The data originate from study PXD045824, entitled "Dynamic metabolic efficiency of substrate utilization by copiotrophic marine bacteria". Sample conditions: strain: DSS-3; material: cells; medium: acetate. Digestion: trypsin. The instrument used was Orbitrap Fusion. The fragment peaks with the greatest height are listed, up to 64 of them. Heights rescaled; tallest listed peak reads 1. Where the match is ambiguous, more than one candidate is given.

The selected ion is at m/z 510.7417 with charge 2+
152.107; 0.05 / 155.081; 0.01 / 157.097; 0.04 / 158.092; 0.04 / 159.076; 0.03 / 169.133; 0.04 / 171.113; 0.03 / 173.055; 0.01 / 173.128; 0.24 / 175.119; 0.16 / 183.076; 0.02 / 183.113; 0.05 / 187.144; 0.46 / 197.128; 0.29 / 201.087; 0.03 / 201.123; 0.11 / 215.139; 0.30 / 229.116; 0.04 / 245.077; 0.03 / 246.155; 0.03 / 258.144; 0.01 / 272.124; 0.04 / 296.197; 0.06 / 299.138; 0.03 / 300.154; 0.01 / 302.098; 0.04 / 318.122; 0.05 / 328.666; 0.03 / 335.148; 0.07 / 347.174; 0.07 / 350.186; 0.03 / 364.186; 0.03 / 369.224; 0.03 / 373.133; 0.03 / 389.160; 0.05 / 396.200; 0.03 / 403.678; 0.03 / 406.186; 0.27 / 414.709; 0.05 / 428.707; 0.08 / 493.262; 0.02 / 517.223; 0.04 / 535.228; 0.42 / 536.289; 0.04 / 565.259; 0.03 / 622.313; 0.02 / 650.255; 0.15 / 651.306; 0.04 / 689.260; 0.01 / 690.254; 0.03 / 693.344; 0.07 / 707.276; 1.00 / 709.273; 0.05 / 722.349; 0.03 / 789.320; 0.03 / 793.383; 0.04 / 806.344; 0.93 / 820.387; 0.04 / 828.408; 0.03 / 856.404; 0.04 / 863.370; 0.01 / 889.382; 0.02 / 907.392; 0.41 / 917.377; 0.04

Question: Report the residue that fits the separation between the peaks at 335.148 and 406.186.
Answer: gap=71.038; residue=alanine (A); residue mass=71.037

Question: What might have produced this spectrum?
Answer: ITVGDEAGCR (very high, 99%)

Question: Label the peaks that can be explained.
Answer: 707.276 = y_7 | 806.344 = y_8 | 187.144 = a_2 | 535.228 = y_5 | 907.392 = y_9 | 215.139 = b_2 | 197.128 = b_2-H2O | 406.186 = y_4 | 173.128 = int. TV-CO | 175.119 = y_1 | 650.255 = y_6 | 201.123 = int. TV | 335.148 = y_3 | 296.197 = b_3-H2O | 318.122 = y_3-NH3 | 183.113 = int. TV-H2O | 389.160 = y_4-NH3 | 158.092 = y_1-NH3 | 272.124 = int. VGD | 157.097 = int. VG | 302.098 = int. GDE | 789.320 = y_8-NH3 | 201.087 = int. EA | 373.133 = int. GDEA | 690.254 = y_7-NH3 | 245.077 = int. DE | 403.678 = y_8^2 | 183.076 = int. EA-H2O | 889.382 = y_9-H2O | 173.055 = int. GD | 258.144 = int. TVG | 689.260 = y_7-H2O

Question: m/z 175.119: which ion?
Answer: The identity of the m/z 175.119 peak is y_1: the last residue (R), charge 1+.

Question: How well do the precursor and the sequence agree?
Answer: A theoretical m/z of 510.7426 puts the error at -1.7 ppm.

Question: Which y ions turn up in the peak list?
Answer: y1, y3, y4, y5, y6, y7, y8 and y9.